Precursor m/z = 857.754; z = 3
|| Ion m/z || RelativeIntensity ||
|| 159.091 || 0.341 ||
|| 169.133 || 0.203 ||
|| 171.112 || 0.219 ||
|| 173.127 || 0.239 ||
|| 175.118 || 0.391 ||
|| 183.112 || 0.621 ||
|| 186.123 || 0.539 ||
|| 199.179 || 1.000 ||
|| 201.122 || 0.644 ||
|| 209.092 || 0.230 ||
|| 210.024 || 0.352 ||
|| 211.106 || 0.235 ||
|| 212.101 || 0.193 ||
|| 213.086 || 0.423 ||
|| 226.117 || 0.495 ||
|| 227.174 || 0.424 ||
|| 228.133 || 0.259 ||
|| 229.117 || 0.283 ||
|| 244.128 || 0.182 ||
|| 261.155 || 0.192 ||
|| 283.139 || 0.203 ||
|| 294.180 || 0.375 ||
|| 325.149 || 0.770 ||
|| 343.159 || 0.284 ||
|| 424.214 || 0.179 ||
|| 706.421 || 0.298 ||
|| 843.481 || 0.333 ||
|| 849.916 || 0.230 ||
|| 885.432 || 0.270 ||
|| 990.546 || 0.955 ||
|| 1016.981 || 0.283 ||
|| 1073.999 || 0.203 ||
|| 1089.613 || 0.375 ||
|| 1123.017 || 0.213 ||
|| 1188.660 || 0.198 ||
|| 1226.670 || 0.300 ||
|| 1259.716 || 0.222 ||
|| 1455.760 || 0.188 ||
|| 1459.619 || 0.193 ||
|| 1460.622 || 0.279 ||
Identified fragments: none
ID: no peptide assigned

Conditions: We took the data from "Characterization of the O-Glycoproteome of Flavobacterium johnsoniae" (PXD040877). Biological source: Flavobacterium johnsoniae UW101. Conditions of this sample: strain: UW101; material: soluble fraction; extract: SDS-PAGE gel bands, trypsin digest. The proteins were cleaved with trypsin. Data acquired on Orbitrap Fusion Lumos.